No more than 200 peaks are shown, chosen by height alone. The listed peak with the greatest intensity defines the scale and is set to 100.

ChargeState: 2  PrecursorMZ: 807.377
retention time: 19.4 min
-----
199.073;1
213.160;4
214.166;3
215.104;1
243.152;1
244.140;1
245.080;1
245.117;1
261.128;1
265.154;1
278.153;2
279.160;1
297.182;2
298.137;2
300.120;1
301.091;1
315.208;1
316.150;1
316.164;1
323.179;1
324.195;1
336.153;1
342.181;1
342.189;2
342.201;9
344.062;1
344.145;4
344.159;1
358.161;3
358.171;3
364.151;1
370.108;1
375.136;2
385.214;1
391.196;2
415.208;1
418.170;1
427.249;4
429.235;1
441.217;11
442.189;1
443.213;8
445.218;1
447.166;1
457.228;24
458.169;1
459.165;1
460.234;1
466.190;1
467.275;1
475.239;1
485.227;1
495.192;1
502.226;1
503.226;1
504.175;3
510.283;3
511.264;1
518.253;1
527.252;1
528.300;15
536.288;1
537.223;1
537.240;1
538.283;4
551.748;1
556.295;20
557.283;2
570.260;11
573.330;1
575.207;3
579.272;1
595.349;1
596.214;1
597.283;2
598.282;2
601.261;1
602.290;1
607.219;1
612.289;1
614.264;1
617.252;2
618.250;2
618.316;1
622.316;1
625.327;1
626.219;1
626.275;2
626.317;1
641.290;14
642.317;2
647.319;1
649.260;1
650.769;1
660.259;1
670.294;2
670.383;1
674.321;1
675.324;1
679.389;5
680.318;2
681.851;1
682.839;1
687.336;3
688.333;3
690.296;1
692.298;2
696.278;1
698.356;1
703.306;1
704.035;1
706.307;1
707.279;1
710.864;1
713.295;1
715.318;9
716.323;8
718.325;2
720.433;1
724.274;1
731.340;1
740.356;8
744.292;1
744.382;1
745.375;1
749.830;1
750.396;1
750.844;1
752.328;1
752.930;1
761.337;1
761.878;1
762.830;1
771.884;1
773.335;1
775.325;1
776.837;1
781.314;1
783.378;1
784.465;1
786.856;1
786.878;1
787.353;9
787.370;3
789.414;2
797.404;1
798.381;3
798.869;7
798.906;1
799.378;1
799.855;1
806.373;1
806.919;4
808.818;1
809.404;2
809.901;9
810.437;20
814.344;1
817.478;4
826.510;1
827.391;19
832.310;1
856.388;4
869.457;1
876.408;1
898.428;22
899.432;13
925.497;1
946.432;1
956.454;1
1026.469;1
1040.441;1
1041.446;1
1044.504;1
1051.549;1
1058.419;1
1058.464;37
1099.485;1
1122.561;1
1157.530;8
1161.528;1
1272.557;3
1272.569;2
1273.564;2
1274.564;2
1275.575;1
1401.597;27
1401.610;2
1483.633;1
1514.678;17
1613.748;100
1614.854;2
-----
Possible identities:
  VLEDVC(cam)ASVAEYMK, probability 99%
PTMs: carbamidomethylation on C6
Monoisotopic mass: 1612.7477 Da
Intensity explained: 63%
Bonds covered: 12 of 13
Source protein: N-acetylglucosamine-6-phosphate deacetylase (Amuc_0948, B2UQP5)
Position in protein: 104-117
Observed mass: 1612.739 Da
Residues the ladder does not order: M13-K14
Peaks accounted for: b(2) = 213.160 | y(2)-NH3 = 261.128 | y(2) = 278.153 | b(3)-H2O = 324.195 | b(3) = 342.201 | int. EDV = 344.145 | int. LED = 358.161 | int. AEY = 364.151 | int. DVC(cam) = 375.136 | a(4) = 429.235 | y(3) = 441.217 | b(4) = 457.228 | int. AEYM = 495.192 | int. EDVC(cam) = 504.175 | a(5) = 528.300 | b(5)-H2O = 538.283 | b(5) = 556.295 | y(4) = 570.260 | y(10) 2+ = 579.272 | y(5) = 641.290 | y(12)-H2O 2+ = 692.298 | y(6) = 740.356 | b(7) = 787.370 | p-H2O 2+ = 798.381 | p-NH3 2+ = 798.869 | p-NH3 2+ 13C = 799.378 | y(7) = 827.391 | b(8)-H2O = 856.388 | y(8) = 898.428 | y(8) 13C = 899.432 | y(9)-H2O = 1040.441 | y(9)-NH3 = 1041.446 | b(10) = 1044.504 | y(9) = 1058.464 | y(10) = 1157.530 | y(11) = 1272.557 | y(11) 13C = 1273.564 | y(11) 13C2 = 1274.564 | y(11) 13C3 = 1275.575 | y(12) = 1401.597 | y(13) = 1514.678 | p = 1613.748

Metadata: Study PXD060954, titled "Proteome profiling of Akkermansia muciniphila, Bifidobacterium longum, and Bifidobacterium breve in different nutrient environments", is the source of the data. Source species: Akkermansia muciniphila ATCC BAA-835. Experimental condition: strain: ATCC BAA-835; treatment: monoculture; medium: BHI base medium; material: cell pellet; time: 24 h. The protease here was trypsin. Instrument of acquisition: timsTOF Pro.